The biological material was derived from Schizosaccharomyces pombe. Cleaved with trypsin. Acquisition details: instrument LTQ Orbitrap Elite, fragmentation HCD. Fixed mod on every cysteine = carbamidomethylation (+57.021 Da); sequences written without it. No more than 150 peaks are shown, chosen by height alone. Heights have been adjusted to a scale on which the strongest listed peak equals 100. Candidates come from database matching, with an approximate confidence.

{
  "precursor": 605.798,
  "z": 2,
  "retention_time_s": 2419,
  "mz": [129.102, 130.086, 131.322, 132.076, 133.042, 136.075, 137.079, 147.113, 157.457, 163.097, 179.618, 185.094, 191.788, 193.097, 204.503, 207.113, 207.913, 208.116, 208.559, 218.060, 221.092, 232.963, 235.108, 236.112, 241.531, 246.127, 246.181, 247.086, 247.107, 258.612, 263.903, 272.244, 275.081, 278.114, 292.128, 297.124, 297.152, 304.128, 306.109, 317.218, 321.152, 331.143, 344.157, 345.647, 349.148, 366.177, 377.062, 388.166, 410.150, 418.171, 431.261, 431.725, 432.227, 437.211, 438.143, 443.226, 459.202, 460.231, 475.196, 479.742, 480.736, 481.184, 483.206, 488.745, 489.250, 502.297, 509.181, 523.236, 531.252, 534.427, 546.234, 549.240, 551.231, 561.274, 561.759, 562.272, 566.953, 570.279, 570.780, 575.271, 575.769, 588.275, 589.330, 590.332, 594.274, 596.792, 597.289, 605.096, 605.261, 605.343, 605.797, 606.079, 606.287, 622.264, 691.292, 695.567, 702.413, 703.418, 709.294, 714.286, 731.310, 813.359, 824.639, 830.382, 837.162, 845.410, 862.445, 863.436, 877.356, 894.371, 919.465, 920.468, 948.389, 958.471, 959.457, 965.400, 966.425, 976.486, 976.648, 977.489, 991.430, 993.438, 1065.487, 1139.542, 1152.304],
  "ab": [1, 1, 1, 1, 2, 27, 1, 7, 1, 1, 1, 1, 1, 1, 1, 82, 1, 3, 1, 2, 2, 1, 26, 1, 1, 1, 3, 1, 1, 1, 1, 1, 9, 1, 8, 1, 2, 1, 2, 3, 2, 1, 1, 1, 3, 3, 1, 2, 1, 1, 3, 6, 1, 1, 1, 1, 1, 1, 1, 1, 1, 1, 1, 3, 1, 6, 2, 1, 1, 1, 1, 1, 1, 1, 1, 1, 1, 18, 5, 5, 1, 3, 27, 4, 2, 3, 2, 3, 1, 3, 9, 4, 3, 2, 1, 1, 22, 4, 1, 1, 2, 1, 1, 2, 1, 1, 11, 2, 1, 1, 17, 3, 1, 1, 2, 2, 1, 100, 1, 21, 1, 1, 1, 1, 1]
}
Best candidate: AYGGCLSANAVK (confidence 0.99)
PTMs: only the fixed ones; Calculated mass: 1209.5812 Da
Peak identities: y1-H2O+ 129.102; y1-NH3+ 130.086; imm(C(cam)) 133.042; imm(Y) 136.075; imm(Y) isotope 137.079; y1+ 147.113; int YG-CO 193.097; a2+ 207.113; a2+ isotope 208.116; int GC 218.060; int YG 221.092; b2+ 235.108; b2+ isotope 236.112; y2+ 246.181; int GGC 275.081; int YGG 278.114; b3+ 292.128; y3+ 317.218; b4-H2O+ 331.143; int SANA 344.157; b4+ 349.148; int GGCL 388.166; y4+ 431.261; y8++ 431.725; y8++ isotope 432.227; int YGGC 438.143; y9++ 460.231; y10-H2O++ 479.742; a5+ 481.184; y10++ 488.745; y10++ isotope 489.250; y5+ 502.297; b5+ 509.181; y11-H2O++ 561.274; y11-NH3++ 561.759; y11++ 570.279; y11++ isotope 570.780; y6+ 589.330; y6+ isotope 590.332; a6+ 594.274; precursor-H2O++ 596.792; precursor-H2O++ isotope 597.289; precursor++ 605.797; b6+ 622.264; b7-H2O+ 691.292; y7+ 702.413; y7+ isotope 703.418; b7+ 709.294; y8-NH3+ 845.410; y8+ 862.445; b9-NH3+ 877.356; b9+ 894.371; y9+ 919.465; y9+ isotope 920.468; b10-NH3+ 948.389; y10-H2O+ 958.471; y10-NH3+ 959.457; y10+ 976.486; y10+ isotope 977.489; y11+ 1139.542